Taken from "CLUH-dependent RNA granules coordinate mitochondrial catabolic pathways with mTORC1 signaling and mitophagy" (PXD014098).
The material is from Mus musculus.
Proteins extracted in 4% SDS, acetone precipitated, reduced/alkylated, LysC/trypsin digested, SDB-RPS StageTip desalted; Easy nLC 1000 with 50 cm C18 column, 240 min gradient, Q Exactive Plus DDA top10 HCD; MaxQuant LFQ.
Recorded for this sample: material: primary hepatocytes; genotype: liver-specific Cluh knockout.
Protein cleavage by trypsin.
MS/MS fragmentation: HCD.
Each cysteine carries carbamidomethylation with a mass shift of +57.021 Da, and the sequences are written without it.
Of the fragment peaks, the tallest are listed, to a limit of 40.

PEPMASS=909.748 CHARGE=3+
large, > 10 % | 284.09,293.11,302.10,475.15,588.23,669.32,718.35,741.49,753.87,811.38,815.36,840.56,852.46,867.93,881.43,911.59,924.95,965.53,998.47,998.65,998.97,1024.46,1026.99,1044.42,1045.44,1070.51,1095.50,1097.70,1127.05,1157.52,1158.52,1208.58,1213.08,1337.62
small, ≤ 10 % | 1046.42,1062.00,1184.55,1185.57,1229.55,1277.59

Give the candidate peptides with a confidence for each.
(ac)-MEGDLSGFNIDAPRWDQCTFLGR, almost certain, 99%

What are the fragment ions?
284.09,int(EGD-H2O)
302.10,int(EGD)
475.15,b4
588.23,b5
718.35,y11^2+
753.87,y12^2+
811.38,y13^2+
867.93,y14^2+
881.43,y7
924.95,y15^2+
998.47,y16^2+
998.97,y16^2+ 13C
1026.99,y17^2+
1062.00,y18-NH3^2+
1070.51,y18^2+
1127.05,y19^2+
1184.55,y20^2+
1213.08,y21^2+
1277.59,y22^2+
Probable second peptide in the scan: VDIDDHTDLAIEYEVSAVPTVLAIK/3 at m/z 909.48, with y7 741.49, y8 840.56, y9 911.59, b9 1024.46, b10 1095.50, y11 1097.70, b11 1208.58, b12 1337.62